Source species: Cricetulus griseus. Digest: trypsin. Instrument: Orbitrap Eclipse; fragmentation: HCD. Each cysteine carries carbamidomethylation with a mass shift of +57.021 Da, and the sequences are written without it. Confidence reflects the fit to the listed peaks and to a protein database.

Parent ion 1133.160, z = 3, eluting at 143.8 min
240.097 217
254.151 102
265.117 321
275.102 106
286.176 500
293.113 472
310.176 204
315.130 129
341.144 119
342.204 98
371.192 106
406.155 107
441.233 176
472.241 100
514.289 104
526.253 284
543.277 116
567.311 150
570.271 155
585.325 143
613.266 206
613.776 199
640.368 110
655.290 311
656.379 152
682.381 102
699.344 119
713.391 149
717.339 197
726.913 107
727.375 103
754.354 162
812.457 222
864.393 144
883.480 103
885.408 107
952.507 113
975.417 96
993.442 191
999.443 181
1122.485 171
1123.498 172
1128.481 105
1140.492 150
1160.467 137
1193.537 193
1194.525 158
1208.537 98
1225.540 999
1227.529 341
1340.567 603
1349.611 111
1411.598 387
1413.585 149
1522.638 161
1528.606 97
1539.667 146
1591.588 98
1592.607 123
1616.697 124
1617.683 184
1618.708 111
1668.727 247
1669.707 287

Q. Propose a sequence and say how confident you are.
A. EYMPTLEEFFEEAIEQADPENMVESEYK
How sure: almost certain, 99%

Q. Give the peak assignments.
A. a(2) 265.117; b(2)-H2O 275.102; b(2) 293.113; y(2) 310.176; int(QAD) 315.130; int(PEN) 341.144; int(IEQ) 371.192; int(PTLE) 441.233; y(4) 526.253; y(10)++ 613.266; y(5) 655.290; b(6)-H2O 717.339; y(6) 754.354; b(7) 864.393; y(7) 885.408; b(8)-H2O 975.417; b(8) 993.442; y(8) 999.443; b(9)-H2O 1122.485; b(9)-H2O isotope 1123.498; y(9) 1128.481; b(9) 1140.492; y(20)-NH3++ 1194.525; y(10)-NH3 1208.537; y(10) 1225.540; y(11) 1340.567; y(12) 1411.598; y(13)-NH3 1522.638; y(13) 1539.667; b(13) 1616.697; y(14) 1668.727